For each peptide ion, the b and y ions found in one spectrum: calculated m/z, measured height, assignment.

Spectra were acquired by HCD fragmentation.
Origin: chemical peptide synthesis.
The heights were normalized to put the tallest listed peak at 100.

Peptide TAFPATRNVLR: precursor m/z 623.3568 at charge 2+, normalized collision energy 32
173.092[51](b2) 175.119[100](y1) 288.203[6](y2)
320.160[14](b3) 463.780[48](y8^2+) 501.314[12](y4)
537.314[40](y9^2+) 572.833[8](y10^2+) 859.442[10](b8)
926.553[19](y8) 958.510[7](b9) 1071.595[39](b10)

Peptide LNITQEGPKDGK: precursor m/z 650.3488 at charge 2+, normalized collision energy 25
147.113[5](y1) 204.134[51](y2) 228.134[100](b2)
319.161[17](y3) 341.218[23](b3) 429.719[1](y8^2+)
442.266[16](b4) 447.256[1](y4) 480.243[12](y9^2+)
536.785[49](y10^2+) 544.309[16](y5) 570.325[7](b5)
577.296[1](b11^2+) 593.807[40](y11^2+) 601.330[47](y6)
699.367[13](b6) 730.373[30](y7) 756.389[6](b7)
858.432[29](y8) 959.479[100](y9) 981.536[4](b9)
1072.563[36](y10) 1096.563[47](b10) 1153.585[5](b11)
1186.606[3](y11)

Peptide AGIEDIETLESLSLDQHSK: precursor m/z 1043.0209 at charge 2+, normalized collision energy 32
147.113[29](y1) 234.145[30](y2) 242.150[49](b3)
371.204[65](y3) 486.219[87](b5) 499.262[57](y4)
599.304[40](b6) 614.289[46](y5) 727.373[27](y6)
728.346[40](b7) 800.415[27](y14^2+) 814.405[89](y7)
829.394[28](b8) 927.489[45](y8) 1014.521[100](y9)
1143.564[66](y10) 1357.696[69](y12) 1486.738[66](y13)

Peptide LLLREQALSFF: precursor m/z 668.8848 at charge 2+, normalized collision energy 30
166.086[41](y1) 227.175[19](b2) 313.155[55](y2)
377.235[4](b6^2+) 400.187[6](y3) 412.753[12](b7^2+)
469.295[4](b8^2+) 496.361[9](b4) 512.811[15](b9^2+)
586.345[2](b10^2+) 625.403[6](b5) 753.462[24](b6)
824.499[70](b7) 937.583[70](b8) 1024.615[100](b9)
1110.594[18](y9) 1171.683[22](b10) 1223.678[2](y10)

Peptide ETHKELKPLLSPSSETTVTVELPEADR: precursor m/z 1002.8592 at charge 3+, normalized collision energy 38
175.119[95](y1) 361.183[38](y3) 368.156[26](b3)
496.251[19](b4) 587.278[89](y5) 625.294[24](b5)
700.362[71](y6) 738.378[35](b6) 829.405[49](y7)
928.473[56](y8) 1029.521[100](y9) 1128.589[37](y10)
1229.637[45](y11) 1330.685[19](y12) 1459.728[18](y13)

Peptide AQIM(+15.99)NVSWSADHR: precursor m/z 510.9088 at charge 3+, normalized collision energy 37
156.593[1](y2^2+) 175.119[19](y1) 200.103[34](b2)
249.625[2](y4^2+) 293.141[4](y5^2+) 312.178[100](y2)
313.187[16](b3) 386.180[2](y6^2+) 427.205[7](y3)
429.696[3](y7^2+) 460.222[4](b4) 479.230[1](y8^2+)
498.242[13](y4) 536.252[1](y9^2+) 574.265[4](b5)
585.274[45](y5) 609.770[2](y10^2+) 666.312[1](y11^2+)
673.334[2](b6) 760.366[1](b7) 771.353[24](y6)
858.385[39](y7) 957.454[5](y8) 1071.497[9](y9)

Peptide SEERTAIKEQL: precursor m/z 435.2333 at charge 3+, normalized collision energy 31
132.102[91](y1) 217.082[70](b2) 260.160[22](y2)
517.298[33](y4) 522.770[24](b9^2+) 544.309[100](y9^2+)
603.273[26](b5) 608.830[47](y10^2+) 674.310[59](b6)
787.394[57](b7)

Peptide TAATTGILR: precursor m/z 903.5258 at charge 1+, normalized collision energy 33
173.092[7](b2) 175.119[100](y1) 458.309[16](y4)
503.246[27](b6) 559.356[13](y5) 616.330[28](b7)

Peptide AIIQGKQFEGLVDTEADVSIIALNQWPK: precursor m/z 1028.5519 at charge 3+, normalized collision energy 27
147.113[14](y1) 185.128[17](b2) 244.166[84](y2)
298.213[11](b3) 426.271[13](b4) 430.245[46](y3)
536.793[11](b10^2+) 558.303[13](y4) 593.335[20](b11^2+)
642.869[11](b12^2+) 672.346[48](y5) 700.383[12](b13^2+)
739.446[10](b7) 750.906[23](b14^2+) 785.430[49](y6)
815.428[20](b15^2+) 850.946[15](b16^2+) 856.468[80](y7)
908.460[52](b17^2+) 957.994[16](b18^2+) 969.552[100](y8)
1001.510[25](b19^2+) 1015.557[24](b9) 1072.579[15](b10)
1082.636[35](y9) 1169.668[85](y10) 1185.663[27](b11)
1263.676[14](b24^2+) 1268.736[12](y11) 1284.731[38](b12)
1383.763[29](y12) 1399.758[18](b13) 1454.800[20](y13)

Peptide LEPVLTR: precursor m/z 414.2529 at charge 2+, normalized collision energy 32
175.119[23](y1) 243.134[17](b2) 276.167[6](y2)
293.190[42](y5^2+) 389.251[44](y3) 488.319[29](y4)
585.372[100](y5) 714.414[2](y6)

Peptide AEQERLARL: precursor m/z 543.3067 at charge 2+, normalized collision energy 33
132.102[7](y1) 201.087[44](b2) 288.203[12](y2)
314.716[45](y5^2+) 329.146[14](b3) 359.240[26](y3)
379.238[7](y6^2+) 399.709[2](b7^2+) 443.267[100](y7^2+)
458.188[4](b4) 472.324[30](y4) 477.759[62](b8^2+)
507.788[8](y8^2+) 614.289[15](b5) 727.373[10](b6)
798.410[25](b7)

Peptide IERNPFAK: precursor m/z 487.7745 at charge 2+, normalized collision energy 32
147.113[100](y1) 218.150[86](y2) 305.669[25](b5^2+)
513.278[58](b4) 757.399[56](b6) 828.436[84](b7)
861.458[19](y7)

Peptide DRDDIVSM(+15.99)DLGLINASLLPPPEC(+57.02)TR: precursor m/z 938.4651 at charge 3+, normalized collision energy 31
175.119[2](y1) 331.650[2](y5^2+) 380.176[11](y6^2+)
428.703[26](y7^2+) 436.197[1](y3) 485.245[1](y8^2+)
502.189[2](b4) 588.764[1](b10^2+) 615.273[4](b5)
617.274[6](b11^2+) 662.293[6](y5) 673.816[8](b12^2+)
714.342[7](b6) 730.359[4](b13^2+) 759.345[10](y6)
787.380[3](b14^2+) 801.374[1](b7) 822.898[15](b15^2+)
856.398[100](y7) 866.415[2](b16^2+) 922.957[1](b17^2+)
948.409[1](b8) 969.482[13](y8) 1063.436[3](b9)
1082.566[4](y9) 1169.598[4](y10) 1176.520[5](b10)
1233.542[5](b11) 1240.635[2](y11) 1346.626[7](b12)
1354.678[2](y12) 1459.710[6](b13) 1957.990[2](b18)

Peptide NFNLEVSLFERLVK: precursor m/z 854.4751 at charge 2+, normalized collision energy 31
147.113[37](y1) 246.181[10](y2) 262.119[100](b2)
376.162[60](b3) 489.246[30](b4) 515.366[7](y4)
618.288[26](b5) 644.409[8](y5) 675.346[7](b11^2+)
717.357[9](b6) 723.919[17](y12^2+) 731.888[6](b12^2+)
791.477[35](y6) 904.561[21](y7) 991.594[89](y8)
1090.662[63](y9) 1219.704[66](y10) 1462.769[18](b12)